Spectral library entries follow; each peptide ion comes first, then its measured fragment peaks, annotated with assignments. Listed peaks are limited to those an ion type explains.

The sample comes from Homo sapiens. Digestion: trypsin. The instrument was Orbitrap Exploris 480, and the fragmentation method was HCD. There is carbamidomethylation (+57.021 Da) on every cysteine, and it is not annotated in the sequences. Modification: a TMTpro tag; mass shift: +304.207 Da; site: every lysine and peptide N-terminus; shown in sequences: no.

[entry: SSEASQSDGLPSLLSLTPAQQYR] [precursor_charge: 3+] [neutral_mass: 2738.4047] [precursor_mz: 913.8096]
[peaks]
136.076;1.00 Imm-Y
175.119;0.35 y1
280.165;0.19 LPS-H2O internal
298.176;0.19 LPS internal
305.214;0.49 whole tag
392.246;0.14 b1
608.322;0.25 b3
679.358;0.34 b4
748.384;0.12 b5-H2O
762.389;0.48 y6
766.391;0.17 b5
863.434;0.23 y7
976.525;0.18 y8
1063.554;0.38 y9
1153.528;0.32 b9
1176.632;0.17 y10
1266.617;0.24 b10
1473.803;0.31 y13
Match confidence: confident, 99%

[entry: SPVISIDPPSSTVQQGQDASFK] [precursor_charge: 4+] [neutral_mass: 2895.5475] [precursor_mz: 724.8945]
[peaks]
120.081;0.17 Imm-F
173.128;0.21 IS-CO internal
183.113;0.07 IS-H2O internal
185.092;0.10 PS internal
186.087;0.08 QG internal
201.123;0.18 IS internal
213.087;0.05 DP internal
229.118;0.04 ID internal
257.124;0.04 QQ internal
282.145;0.08 PPS internal
301.114;0.05 GQD internal
305.214;0.10 whole tag
314.146;0.04 QQG internal
316.150;0.14 SID internal
369.177;0.05 PPSS internal
392.246;0.46 b1
429.173;0.04 QGQD internal
451.320;0.59 y1
470.224;0.09 PPSST internal
560.373;0.16 a3
569.293;0.15 PPSSTV internal
588.367;1.00 b3
598.388;0.40 y2
673.457;0.07 a4
685.420;0.42 y3
701.452;0.41 b4
756.458;0.20 y4
770.473;0.30 b5-H2O
788.484;0.26 b5
871.484;0.14 y5
883.557;0.05 b6-H2O
901.568;0.04 b6
940.988;0.08 y15++
1016.595;0.36 b7
1056.565;0.11 y7
1184.623;0.04 y8
Match confidence: confident, 99%

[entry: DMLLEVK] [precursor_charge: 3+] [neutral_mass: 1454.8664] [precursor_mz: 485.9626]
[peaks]
215.139;0.04 LE-CO internal
226.164;0.03 y1++
243.134;0.04 LE internal
305.215;0.13 whole tag
420.241;0.33 b1
451.320;1.00 y1
523.286;0.06 a2
550.388;0.17 y2
551.282;0.42 b2
636.371;0.10 a3
661.419;0.03 y3-H2O
664.366;0.45 b3
679.431;0.08 y3
777.450;0.10 b4
906.494;0.05 b5
Match confidence: confident, 99%